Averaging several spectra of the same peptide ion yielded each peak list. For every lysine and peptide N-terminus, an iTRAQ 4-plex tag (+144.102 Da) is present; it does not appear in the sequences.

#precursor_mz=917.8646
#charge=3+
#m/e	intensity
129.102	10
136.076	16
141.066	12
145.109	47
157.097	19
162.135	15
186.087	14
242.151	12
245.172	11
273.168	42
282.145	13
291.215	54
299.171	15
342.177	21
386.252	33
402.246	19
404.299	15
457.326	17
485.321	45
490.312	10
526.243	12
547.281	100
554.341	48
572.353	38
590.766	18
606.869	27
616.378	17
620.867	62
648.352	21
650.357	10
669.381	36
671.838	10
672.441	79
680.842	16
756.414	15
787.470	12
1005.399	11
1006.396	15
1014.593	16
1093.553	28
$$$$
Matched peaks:
145.109 intact tag
186.087 int(QG)
245.172 a1
273.168 b1
386.252 b2
457.326 a3
485.321 b3
554.341 b4-H2O
572.353 b4
620.867 b9^2
669.381 int(PQGNK)
672.441 y6
787.470 y7
1014.593 y9
Peptide matches: {"QIVSPQGNKPVMGIVQDSLLAIR": "very likely, 90%"}
Elemental formula: C116[13C]6H211N33[15N]2O34S
Calculated mass: 2750.5720 Da
Matched intensity: 48%
Backbone bonds with an ion: 8 of 22
Residues whose order the peaks leave open: P5-K9, P10-I14, V15-Q16, S18-R23

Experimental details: Derived from Plasmodium falciparum. Frag. method: HCD.